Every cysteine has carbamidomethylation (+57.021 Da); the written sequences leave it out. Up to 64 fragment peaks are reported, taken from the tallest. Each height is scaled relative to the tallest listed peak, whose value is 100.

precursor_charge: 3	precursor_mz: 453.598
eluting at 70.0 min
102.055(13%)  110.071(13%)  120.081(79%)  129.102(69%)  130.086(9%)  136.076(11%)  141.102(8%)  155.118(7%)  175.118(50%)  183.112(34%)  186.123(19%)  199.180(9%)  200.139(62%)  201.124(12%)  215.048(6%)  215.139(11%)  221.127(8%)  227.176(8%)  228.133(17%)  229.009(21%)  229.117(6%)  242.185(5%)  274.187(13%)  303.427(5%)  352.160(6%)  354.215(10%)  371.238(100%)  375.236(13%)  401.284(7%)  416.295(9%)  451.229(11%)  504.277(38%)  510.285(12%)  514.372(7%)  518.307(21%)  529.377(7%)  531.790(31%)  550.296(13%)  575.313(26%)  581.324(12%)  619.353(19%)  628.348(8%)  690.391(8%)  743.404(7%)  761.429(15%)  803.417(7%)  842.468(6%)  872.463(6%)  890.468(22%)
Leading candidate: NIIKEAATFPVR
How sure: 99%
Elemental formula: C62H103N17O17 | Matched intensity: 53% | Cleavages seen: 9 of 11 | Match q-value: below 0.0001 | Species: Bacillus atrophaeus | Measured neutral mass: 1357.772 Da
Fragment ions:
102.055(13%)[imm E]  110.071(13%)[unknown]  120.081(79%)[imm F]  129.102(69%)[unknown]  130.086(9%)[unknown]  136.076(11%)[unknown]  141.102(8%)[unknown]  155.118(7%)[unknown]  175.118(50%)[y1]  183.112(34%)[unknown]  186.123(19%)[y3^2]  199.180(9%)[internal II-CO]  200.139(62%)[a2]  201.124(12%)[unknown]  215.048(6%)[unknown]  215.139(11%)[unknown]  221.127(8%)[unknown]  227.176(8%)[internal II]  228.133(17%)[b2]  229.009(21%)[unknown]  229.117(6%)[unknown]  242.185(5%)[internal IK]  274.187(13%)[y2]  303.427(5%)[unknown]  352.160(6%)[unknown]  354.215(10%)[y3-NH3]  371.238(100%)[y3]  375.236(13%)[unknown]  401.284(7%)[unknown]  416.295(9%)[unknown]  451.229(11%)[unknown]  504.277(38%)[unknown]  510.285(12%)[unknown]  514.372(7%)[unknown]  518.307(21%)[y4]  529.377(7%)[unknown]  531.790(31%)[unknown]  550.296(13%)[unknown]  575.313(26%)[unknown]  581.324(12%)[b5-NH3]  619.353(19%)[y5]  628.348(8%)[unknown]  690.391(8%)[y6]  743.404(7%)[unknown]  761.429(15%)[y7]  803.417(7%)[unknown]  842.468(6%)[unknown]  872.463(6%)[y8-H2O]  890.468(22%)[y8]

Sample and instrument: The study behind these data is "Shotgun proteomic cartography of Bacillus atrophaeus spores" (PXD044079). Sample organism: Bacillus atrophaeus ATCC 9372. Experimental condition: strain: ATCC 9372; material: spores; extract: SDS-PAGE single band, trypsin digest. enzyme=trypsin. Tandem mass spectra were obtained on Q Exactive HF.